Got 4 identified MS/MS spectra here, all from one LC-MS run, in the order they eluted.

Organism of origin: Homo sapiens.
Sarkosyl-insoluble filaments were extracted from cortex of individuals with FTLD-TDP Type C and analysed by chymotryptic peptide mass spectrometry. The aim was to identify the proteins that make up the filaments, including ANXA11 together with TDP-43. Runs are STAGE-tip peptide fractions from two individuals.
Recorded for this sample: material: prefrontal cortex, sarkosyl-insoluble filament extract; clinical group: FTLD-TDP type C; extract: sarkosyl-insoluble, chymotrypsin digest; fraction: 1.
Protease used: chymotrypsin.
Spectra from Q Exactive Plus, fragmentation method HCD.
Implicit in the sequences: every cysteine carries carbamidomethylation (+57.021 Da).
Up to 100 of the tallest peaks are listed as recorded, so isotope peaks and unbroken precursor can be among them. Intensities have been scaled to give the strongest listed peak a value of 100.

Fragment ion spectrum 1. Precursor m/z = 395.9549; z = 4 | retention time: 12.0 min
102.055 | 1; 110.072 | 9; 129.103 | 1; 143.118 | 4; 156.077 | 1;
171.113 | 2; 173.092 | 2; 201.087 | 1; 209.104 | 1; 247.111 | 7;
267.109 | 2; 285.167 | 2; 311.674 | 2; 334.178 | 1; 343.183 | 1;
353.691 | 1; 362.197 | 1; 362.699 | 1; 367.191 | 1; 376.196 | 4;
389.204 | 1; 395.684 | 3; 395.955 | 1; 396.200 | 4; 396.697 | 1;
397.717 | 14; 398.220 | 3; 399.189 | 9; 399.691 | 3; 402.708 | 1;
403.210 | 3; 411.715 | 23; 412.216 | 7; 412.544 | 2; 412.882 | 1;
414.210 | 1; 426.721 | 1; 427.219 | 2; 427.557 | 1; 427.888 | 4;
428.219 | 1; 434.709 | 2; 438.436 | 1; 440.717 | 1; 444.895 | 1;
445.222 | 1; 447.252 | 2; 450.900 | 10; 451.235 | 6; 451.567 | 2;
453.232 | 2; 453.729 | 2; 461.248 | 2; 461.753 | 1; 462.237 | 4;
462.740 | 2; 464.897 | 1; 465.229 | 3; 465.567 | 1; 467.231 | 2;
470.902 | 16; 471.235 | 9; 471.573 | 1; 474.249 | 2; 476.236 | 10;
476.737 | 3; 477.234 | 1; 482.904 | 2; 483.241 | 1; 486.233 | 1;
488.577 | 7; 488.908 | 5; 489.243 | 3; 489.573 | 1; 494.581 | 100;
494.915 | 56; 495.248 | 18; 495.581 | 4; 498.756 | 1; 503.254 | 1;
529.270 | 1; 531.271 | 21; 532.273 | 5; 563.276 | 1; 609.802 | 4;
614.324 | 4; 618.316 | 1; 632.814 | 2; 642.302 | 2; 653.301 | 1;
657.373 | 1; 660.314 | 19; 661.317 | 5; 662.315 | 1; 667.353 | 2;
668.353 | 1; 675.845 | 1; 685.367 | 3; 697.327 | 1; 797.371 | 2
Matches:
1) VAEREKAHEGARPM | confident
PTMs: none; Monoisotopic mass: 1579.7889 Da; Intensity explained: 65%; Protein match: Coronin-1B (CORO1B, Q9BR76); Location: 211-224; Organism: Homo sapiens; Measured neutral mass: 1579.790 Da
Fragment ions:
102.055,immonium E
110.072,immonium H
143.118,a2
171.113,b2
173.092,AE-CO internal
201.087,AE internal
209.104,AH internal
247.111,y2
267.109,HE internal
285.167,GAR internal
395.955,precursor(4+)
399.189,y7(2+)
399.691,y7(2+) isotope
403.210,y3
414.210,EGAR internal
427.888,y11(3+)
428.219,y11(3+) isotope
434.709,y8(2+)
461.248,b8(2+)
461.753,b8(2+) isotope
470.902,y12(3+)
471.235,y12(3+) isotope
471.573,y12(3+) 2nd isotope
474.249,y4
486.233,AERE internal
494.581,y13(3+)
494.915,y13(3+) isotope
495.248,y13(3+) 2nd isotope
495.581,y13(3+) 3rd isotope
498.756,y9(2+)
531.271,y5
532.273,y5 isotope
563.276,y10(2+)
632.814,y11-NH3(2+)
642.302,y6-H2O
660.314,y6
661.317,y6 isotope
662.315,y6 2nd isotope
797.371,y7

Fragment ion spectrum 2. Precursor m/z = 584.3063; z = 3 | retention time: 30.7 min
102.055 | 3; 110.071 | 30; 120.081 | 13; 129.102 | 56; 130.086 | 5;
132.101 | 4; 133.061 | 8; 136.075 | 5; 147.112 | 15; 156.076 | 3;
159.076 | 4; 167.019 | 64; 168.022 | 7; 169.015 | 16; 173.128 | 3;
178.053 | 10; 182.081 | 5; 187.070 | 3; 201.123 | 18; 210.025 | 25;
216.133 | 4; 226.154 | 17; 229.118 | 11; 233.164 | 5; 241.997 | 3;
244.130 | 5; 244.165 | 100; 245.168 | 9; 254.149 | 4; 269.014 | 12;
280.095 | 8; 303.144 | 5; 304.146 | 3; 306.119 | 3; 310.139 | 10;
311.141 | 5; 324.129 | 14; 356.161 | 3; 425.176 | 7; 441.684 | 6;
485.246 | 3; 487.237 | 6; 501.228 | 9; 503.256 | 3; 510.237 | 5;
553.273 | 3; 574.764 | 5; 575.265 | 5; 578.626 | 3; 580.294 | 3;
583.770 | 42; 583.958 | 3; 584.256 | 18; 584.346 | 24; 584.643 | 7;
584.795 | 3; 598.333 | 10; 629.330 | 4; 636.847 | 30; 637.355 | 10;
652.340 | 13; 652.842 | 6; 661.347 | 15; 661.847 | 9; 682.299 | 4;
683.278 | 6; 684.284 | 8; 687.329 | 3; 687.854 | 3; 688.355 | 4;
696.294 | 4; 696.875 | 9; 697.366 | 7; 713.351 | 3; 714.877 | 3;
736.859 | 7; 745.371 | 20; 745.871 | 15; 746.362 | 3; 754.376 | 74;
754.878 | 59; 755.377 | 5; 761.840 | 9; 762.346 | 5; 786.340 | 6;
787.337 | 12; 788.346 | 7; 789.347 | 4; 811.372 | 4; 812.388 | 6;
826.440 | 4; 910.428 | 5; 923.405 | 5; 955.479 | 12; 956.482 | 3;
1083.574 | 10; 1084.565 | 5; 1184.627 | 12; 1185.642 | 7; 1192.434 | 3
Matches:
1) DAHTKEIDLVNRDPK | confident
PTMs: none; Monoisotopic mass: 1749.9010 Da; Intensity explained: 42%; Protein match: Caveolin-1 (CAV1, Q03135); Location: 43-57; Organism: Homo sapiens; Measured neutral mass: 1749.897 Da
Fragment ions:
102.055,immonium E
110.071,immonium H
129.102,y1-H2O
130.086,y1-NH3
147.112,y1
159.076,a2
187.070,b2
226.154,y2-H2O
244.165,y2
245.168,y2 isotope
306.119,b3-H2O
324.129,b3
425.176,b4
485.246,VNRD internal
503.256,b9-H2O(2+)
553.273,b5
578.626,precursor-NH3(3+)
629.330,y5
687.854,b12-H2O(2+)
688.355,b12-NH3(2+)
745.371,b13-H2O(2+)
745.871,b13-H2O(2+) isotope
754.376,b13(2+)
754.878,b13(2+) isotope
755.377,b13(2+) 2nd isotope
910.428,b8

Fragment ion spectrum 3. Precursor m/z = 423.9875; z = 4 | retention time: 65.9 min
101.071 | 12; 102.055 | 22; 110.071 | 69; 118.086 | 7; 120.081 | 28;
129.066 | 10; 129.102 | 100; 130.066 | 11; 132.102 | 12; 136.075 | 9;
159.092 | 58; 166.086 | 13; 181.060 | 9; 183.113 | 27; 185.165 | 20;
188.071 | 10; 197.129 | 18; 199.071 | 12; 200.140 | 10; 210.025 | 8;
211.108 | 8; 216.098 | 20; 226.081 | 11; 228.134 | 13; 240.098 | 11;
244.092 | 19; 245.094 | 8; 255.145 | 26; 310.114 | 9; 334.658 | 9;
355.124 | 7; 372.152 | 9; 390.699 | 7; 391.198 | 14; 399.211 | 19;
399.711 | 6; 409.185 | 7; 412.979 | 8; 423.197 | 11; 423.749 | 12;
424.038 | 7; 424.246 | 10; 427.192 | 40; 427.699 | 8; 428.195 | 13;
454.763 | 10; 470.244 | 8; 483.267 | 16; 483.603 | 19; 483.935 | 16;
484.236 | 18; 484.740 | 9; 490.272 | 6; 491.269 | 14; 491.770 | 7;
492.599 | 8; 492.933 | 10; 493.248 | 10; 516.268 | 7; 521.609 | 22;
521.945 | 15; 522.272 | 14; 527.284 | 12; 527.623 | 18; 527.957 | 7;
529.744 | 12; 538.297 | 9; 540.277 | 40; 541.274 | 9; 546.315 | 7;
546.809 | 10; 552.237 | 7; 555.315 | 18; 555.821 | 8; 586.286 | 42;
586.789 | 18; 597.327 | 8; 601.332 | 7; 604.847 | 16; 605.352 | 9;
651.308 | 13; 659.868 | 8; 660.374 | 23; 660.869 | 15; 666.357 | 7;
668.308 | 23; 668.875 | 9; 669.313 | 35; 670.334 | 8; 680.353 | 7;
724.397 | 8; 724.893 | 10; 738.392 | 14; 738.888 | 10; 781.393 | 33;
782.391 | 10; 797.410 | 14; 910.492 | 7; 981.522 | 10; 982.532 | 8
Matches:
1) LNEQVKAIKELGDHV | confident
PTMs: none; Monoisotopic mass: 1691.9206 Da; Intensity explained: 41%; Protein match: Ferritin heavy chain (FTH1, P02794); Location: 139-153; Organism: Homo sapiens; Measured neutral mass: 1691.921 Da
Fragment ions:
101.071,immonium Q
102.055,immonium E
110.071,immonium H
118.086,y1
200.140,a2
211.108,b2-NH3
228.134,b2
255.145,y2
310.114,GDH internal
372.152,NEQ internal
390.699,y7-NH3(2+)
399.211,y7(2+)
399.711,y7(2+) isotope
409.185,y4-H2O
423.197,LGDH internal
427.192,y4
428.195,y4 isotope
491.269,y9(2+)
491.770,y9(2+) isotope
522.272,y5-H2O
527.284,y14(3+)
527.623,y14(3+) isotope
527.957,y14(3+) 2nd isotope
540.277,y5
546.315,y10-H2O(2+)
546.809,y10-NH3(2+)
555.315,y10(2+)
555.821,y10(2+) isotope
604.847,y11(2+)
605.352,y11(2+) isotope
651.308,y6-H2O
659.868,y12-H2O(2+)
660.374,y12-NH3(2+)
660.869,y12-NH3(2+) isotope
668.875,y12(2+)
669.313,y6
724.397,y13-H2O(2+)
724.893,y13-NH3(2+)
797.410,y7
910.492,y8
981.522,y9
982.532,y9 isotope

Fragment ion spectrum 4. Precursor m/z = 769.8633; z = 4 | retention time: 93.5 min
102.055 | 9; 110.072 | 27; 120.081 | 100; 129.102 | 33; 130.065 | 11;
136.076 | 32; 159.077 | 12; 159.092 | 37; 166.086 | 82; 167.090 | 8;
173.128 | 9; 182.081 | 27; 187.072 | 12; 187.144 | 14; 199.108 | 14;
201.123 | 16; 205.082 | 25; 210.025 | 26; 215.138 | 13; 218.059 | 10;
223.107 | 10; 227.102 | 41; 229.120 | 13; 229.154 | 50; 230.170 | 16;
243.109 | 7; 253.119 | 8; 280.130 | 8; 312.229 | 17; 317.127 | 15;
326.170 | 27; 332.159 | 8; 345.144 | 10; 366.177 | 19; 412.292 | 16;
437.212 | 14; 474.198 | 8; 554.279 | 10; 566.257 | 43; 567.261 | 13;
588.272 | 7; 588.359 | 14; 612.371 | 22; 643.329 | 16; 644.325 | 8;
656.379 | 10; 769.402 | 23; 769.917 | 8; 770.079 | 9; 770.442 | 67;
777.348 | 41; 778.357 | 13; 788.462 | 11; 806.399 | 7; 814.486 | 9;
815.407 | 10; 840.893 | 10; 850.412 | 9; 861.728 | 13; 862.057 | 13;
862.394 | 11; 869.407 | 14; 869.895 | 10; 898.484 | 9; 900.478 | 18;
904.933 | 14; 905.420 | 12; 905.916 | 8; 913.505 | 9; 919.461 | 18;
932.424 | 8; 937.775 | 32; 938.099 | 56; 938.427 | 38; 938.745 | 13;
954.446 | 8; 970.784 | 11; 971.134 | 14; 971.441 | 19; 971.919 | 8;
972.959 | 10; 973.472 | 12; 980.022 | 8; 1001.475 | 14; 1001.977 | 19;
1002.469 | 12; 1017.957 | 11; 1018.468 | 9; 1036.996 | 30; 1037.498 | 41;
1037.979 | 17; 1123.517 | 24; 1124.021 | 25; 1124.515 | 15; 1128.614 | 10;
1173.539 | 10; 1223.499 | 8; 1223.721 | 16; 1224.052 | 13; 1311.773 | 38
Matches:
1) DLHAEPNPEAGPEDRDEGATDRLPLDVF isolated at M+1 | fairly confident
PTMs: none; Monoisotopic mass: 3074.4217 Da; Intensity explained: 34%; Protein match: Diacylglycerol kinase zeta (DGKZ, Q13574); Location: 420-447; Organism: Homo sapiens; Measured neutral mass: 3075.424 Da (M+1 peak)
Fragment ions:
102.055,immonium E
110.072,immonium H
120.081,immonium F
166.086,y1
167.090,y1 isotope
201.123,a2
229.120,b2
326.170,PLD internal
332.159,b6(2+)
366.177,b3
437.212,b4
566.257,b5
567.261,b5 isotope
777.348,b7
778.357,b7 isotope
861.728,b24(3+)
862.057,b24(3+) isotope
862.394,b24(3+) 2nd isotope
937.775,b26(3+)
970.784,b27(3+)
972.959,y17(2+)
1001.475,y18(2+)
1001.977,y18(2+) isotope
1036.996,y19(2+)
1037.498,y19(2+) isotope
1128.614,y10-H2O